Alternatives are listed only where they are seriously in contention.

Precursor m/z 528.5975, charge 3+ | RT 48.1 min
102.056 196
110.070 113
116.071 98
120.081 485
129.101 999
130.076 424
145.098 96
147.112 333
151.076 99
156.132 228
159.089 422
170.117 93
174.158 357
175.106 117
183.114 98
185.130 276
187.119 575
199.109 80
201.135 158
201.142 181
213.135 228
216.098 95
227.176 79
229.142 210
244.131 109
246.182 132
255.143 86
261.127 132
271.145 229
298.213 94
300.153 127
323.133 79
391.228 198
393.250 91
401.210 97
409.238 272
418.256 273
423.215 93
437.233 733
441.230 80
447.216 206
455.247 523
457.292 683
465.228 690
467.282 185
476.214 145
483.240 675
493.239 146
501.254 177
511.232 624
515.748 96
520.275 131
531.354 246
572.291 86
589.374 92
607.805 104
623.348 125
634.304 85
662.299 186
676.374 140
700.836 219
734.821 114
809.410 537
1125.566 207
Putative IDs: {"M[Oxidation]ISQWLGEETFVK": "90%"}
Molecular formula: C72H110N16O22S
Monoisotopic mass: 1582.7701 Da
Mass error: +0.3 ppm
Bond coverage: 8 of 12
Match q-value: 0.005
Observed mass: 1582.771 Da
Residues whose order the peaks leave open: M1-I2, S3-Q4, G7-E8, E9-T10
Labelled peaks:
129.101  y(1)-H2O
809.410  y(7)
120.081  immonium F
147.112  y(1)
102.056  immonium E
662.299  b(5)
476.214  b(4)
261.127  b(2)
246.182  y(2)
623.348  y(5)
393.250  y(3)
634.304  a(5)

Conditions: Proteolysis was carried out with trypsin.